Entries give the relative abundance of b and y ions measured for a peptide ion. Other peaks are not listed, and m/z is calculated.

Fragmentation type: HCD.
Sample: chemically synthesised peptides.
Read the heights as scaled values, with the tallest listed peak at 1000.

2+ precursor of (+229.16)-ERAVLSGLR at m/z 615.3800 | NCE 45
{175.1190, 1000} (y(1))
{288.2030, 40} (y(2))
{343.2133, 30} (b(4)++)
{345.2245, 30} (y(3))
{359.2128, 90} (b(1))
{399.7554, 50} (b(5)++)
{432.2565, 50} (y(4))
{436.2773, 60} (y(8)++)
{443.2714, 60} (b(6)++)
{471.7821, 90} (b(7)++)
{515.3139, 70} (b(2))
{528.3242, 70} (b(8)++)
{545.3406, 80} (y(5))
{586.3510, 30} (b(3))
{644.4090, 70} (y(6))
{685.4194, 40} (b(4))
{715.4461, 170} (y(7))
{871.5472, 30} (y(8))
{885.5355, 40} (b(6))
{942.5570, 110} (b(7))

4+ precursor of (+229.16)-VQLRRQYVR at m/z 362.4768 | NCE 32
{175.1190, 1000} (y(1))
{274.1874, 320} (y(2))
{294.8660, 90} (b(5)+++)
{329.2386, 510} (b(1))
{330.8700, 100} (y(7)+++)
{361.2088, 120} (y(5)++)
{363.7448, 80} (b(4)++)
{373.5562, 50} (y(8)+++)
{391.9066, 60} (b(7)+++)
{437.2507, 260} (y(3))
{441.7954, 70} (b(5)++)
{457.2972, 250} (b(2))
{559.8307, 60} (y(8)++)
{565.3093, 200} (y(4))

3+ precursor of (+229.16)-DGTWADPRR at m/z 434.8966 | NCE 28
{175.1190, 30} (y(1))
{214.6400, 1000} (y(3)++)
{428.2728, 10} (y(3))
{479.7463, 10} (y(8)++)
{503.2663, 20} (b(3))
{689.3456, 10} (b(4))
{875.4097, 200} (b(6))

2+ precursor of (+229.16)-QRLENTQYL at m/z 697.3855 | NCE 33
{132.1019, 30} (y(1))
{295.1652, 210} (y(2))
{358.2288, 30} (b(1))
{378.7319, 80} (b(4)++)
{423.2238, 20} (y(3))
{435.7534, 60} (b(5)++)
{486.2772, 120} (b(6)++)
{550.3065, 1000} (b(7)++)
{631.8382, 660} (b(8)++)
{756.4565, 50} (b(4))
{870.4995, 40} (b(5))
{971.5472, 60} (b(6))
{1036.5422, 10} (y(8))
{1099.6057, 170} (b(7))
{1262.6691, 20} (b(8))

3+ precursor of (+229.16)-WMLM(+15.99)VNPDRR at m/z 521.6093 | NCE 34
{166.1137, 1000} (y(2)++)
{175.1190, 150} (y(1))
{272.1535, 80} (y(4)++)
{329.1750, 40} (y(5)++)
{331.2201, 70} (y(2))
{378.7092, 40} (y(6)++)
{416.2495, 40} (b(1))
{543.2997, 80} (y(4))
{547.2900, 120} (b(2))
{657.3427, 30} (y(5))
{660.3741, 150} (b(3))
{694.8544, 20} (b(9)++)
{756.4111, 10} (y(6))
{807.4095, 50} (b(4))
{906.4779, 20} (b(5))
{1232.6005, 30} (b(8))

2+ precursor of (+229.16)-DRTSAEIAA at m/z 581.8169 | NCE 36
{161.0921, 150} (y(2))
{274.1761, 10} (y(3))
{345.1971, 50} (b(1))
{380.7112, 50} (b(5)++)
{445.2325, 1000} (b(6)++)
{501.7745, 370} (b(7)++)
{537.2931, 300} (b(8)++)
{818.4366, 10} (y(8))
{889.4577, 100} (b(6))
{1002.5417, 30} (b(7))

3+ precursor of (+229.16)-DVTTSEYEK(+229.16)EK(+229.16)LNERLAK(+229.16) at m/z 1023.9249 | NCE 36
{345.1971, 1000} (b(1))
{358.7527, 280} (y(4)++)
{376.2757, 440} (y(1))
{423.2740, 80} (y(5)++)
{444.2656, 400} (b(2))
{447.3128, 130} (y(2))
{545.3132, 260} (b(3))
{560.3969, 140} (y(3))
{646.3609, 120} (b(4))
{715.4664, 390} (y(8)++)
{716.4980, 220} (y(4))
{733.3929, 100} (b(5))
{756.4033, 40} (b(9)++)
{779.9877, 90} (y(9)++)
{820.9246, 70} (b(10)++)
{845.5406, 70} (y(5))
{862.4355, 200} (b(6))
{958.6166, 360} (y(10)++)
{959.5836, 160} (y(6))
{1072.6676, 110} (y(7))
{1104.6696, 210} (y(12)++)
{1113.1171, 80} (b(13)++)
{1154.5415, 150} (b(8))
{1169.1909, 60} (y(13)++)
{1177.6383, 80} (b(14)++)
{1212.7069, 90} (y(14)++)
{1263.2307, 80} (y(15)++)
{1313.7546, 240} (y(16)++)
{1363.2888, 110} (y(17)++)

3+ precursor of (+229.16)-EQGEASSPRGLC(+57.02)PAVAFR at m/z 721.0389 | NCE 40
{175.1190, 1000} (y(1))
{322.1874, 120} (y(2))
{330.6950, 50} (y(6)++)
{359.2128, 430} (b(1))
{393.2245, 190} (y(3))
{410.7104, 20} (y(7)++)
{487.2714, 260} (b(2))
{492.2929, 110} (y(4))
{544.2928, 270} (b(3))
{563.3300, 110} (y(5))
{573.8137, 10} (y(10)++)
{586.2989, 110} (b(9)++)
{614.8096, 40} (b(10)++)
{622.3400, 190} (y(11)++)
{660.3828, 740} (y(6))
{665.8561, 50} (y(12)++)
{671.3516, 180} (b(11)++)
{673.3354, 690} (b(4))
{709.3721, 70} (y(13)++)
{744.3726, 420} (b(5))
{744.8906, 350} (y(14)++)
{751.3669, 600} (b(12)++)
{799.8934, 90} (b(13)++)
{809.4119, 40} (y(15)++)
{820.4134, 400} (y(7))
{831.4046, 350} (b(6))
{835.4119, 690} (b(14)++)
{837.9227, 140} (y(16)++)
{884.9461, 350} (b(15)++)
{901.9520, 270} (y(17)++)
{918.4366, 340} (b(7))
{920.4647, 210} (b(16)++)
{933.4975, 130} (y(8))
{990.5189, 610} (y(9))
{993.9989, 170} (b(17)++)
{1015.4894, 40} (b(8))
{1802.8966, 20} (y(17))